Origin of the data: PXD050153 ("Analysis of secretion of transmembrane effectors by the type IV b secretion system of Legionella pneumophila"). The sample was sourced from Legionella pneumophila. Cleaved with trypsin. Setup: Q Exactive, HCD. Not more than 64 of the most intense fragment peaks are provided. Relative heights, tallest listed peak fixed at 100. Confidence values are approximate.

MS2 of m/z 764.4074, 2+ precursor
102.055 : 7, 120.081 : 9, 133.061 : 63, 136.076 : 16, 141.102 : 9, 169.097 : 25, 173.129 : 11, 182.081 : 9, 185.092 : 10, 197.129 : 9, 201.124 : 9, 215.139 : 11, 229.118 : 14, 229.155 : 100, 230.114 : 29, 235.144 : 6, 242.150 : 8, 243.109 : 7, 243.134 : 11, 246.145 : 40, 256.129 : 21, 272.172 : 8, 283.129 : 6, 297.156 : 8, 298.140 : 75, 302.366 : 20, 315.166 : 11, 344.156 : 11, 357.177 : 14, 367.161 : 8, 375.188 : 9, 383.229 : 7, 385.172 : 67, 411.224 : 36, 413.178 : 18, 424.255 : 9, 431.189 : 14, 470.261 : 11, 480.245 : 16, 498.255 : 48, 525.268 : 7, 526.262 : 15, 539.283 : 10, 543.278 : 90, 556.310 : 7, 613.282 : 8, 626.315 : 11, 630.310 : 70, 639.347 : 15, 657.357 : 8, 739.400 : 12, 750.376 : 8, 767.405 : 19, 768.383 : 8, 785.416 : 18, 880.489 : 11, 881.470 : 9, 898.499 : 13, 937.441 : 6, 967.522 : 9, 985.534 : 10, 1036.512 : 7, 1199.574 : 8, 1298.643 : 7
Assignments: 133.06: y1, 246.15: y2, 375.19: y3, 543.28: y5, 630.31: y6, 230.11: b2, 344.16: b3, 431.19: b4, 657.36: b6, 785.42: b8, 898.50: b9, 985.53: b10, 229.12: y2-NH3, 357.18: y3-H2O, 525.27: y5-H2O, 613.28: y6-NH3, 413.18: b4-H2O, 526.26: b5-H2O, 639.35: b6-H2O, 767.41: b8-H2O, 768.38: b8-NH3, 880.49: b9-H2O, 881.47: b9-NH3, 967.52: b10-H2O, 141.10: int. PA-CO, 169.10: int. PA, 173.13: int. SI-CO, 185.09: int. SP, 201.12: int. SI, 215.14: int. EL-CO, 242.15: int. LGA, 243.11: int. QN, 243.13: int. EL, 256.13: int. SPA, 297.16: int. NSI-H2O, 298.14: int. PAE, 315.17: int. NSI, 385.17: int. SPAE, 411.22: int. PAEL, 102.06: immonium E
Rank 1: TQNSILGAISPAELN (0.99)
Formula: C65H110N18O24
Theoretical neutral mass: 1526.7940 Da
Precursor mass error: +4.1 ppm
Matched intensity: 70%
Bonds covered: 10 of 14
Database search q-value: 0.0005
Taxon: Legionella pneumophila